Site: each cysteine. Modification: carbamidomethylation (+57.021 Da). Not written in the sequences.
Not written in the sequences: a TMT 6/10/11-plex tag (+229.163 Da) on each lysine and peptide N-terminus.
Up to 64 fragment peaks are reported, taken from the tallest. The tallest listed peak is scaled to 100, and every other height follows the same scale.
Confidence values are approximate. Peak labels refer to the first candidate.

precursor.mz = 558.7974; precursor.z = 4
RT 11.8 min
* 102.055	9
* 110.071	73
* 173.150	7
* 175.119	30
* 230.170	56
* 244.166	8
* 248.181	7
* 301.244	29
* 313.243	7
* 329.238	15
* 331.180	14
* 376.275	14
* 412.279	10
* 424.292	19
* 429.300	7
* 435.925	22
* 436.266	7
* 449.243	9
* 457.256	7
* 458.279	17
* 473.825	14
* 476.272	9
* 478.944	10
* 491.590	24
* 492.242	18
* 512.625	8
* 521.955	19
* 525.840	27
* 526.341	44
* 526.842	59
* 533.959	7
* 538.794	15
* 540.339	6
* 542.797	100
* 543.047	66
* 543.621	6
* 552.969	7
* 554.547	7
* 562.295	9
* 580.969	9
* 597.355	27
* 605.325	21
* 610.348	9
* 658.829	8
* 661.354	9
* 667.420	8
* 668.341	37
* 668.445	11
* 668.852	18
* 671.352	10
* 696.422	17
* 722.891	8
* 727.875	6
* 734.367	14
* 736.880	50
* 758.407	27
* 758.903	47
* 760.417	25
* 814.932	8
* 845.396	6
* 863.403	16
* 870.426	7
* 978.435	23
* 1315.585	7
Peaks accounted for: 102.055 = E immonium; 110.071 = H immonium; 175.119 = y1; 230.170 = tag ion; 301.244 = a1; 329.238 = b1; 449.243 = b6(2+); 457.256 = b8(3+); 476.272 = b2; 491.590 = y10(3+); 492.242 = y4; 542.797 = prec-CH4SO(4+); 543.047 = prec-CH4SO(4+) M+1; 543.621 = y12(3+); 554.547 = prec-NH3(4+); 597.355 = b4-CH4SO; 605.325 = y5; 610.348 = int. HKD; 661.354 = b4; 668.341 = y9(2+); 696.422 = b5-CH4SO; 727.875 = y10-H2O(2+); 734.367 = y6; 736.880 = y10(2+); 760.417 = b5; 814.932 = y12(2+); 845.396 = y7-H2O; 863.403 = y7; 870.426 = y13-NH3(2+); 978.435 = y8
Shortlist:
* VM[Oxidation]QGVHKDEEISTER (99%)
Mass error: -0.8 ppm
Backbone bonds with an ion: 12 of 14
Taxon: Gallus gallus
Observed mass: 2231.160 Da
Residues the ladder does not order: S12-E14

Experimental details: The sample is from Gallus gallus. Sample details: strain: specific-pathogen-free chicken; material: bursa of Fabricius; fraction: 5. Proteins were digested with trypsin. Fragment spectra were generated by HCD and measured on Q Exactive Plus.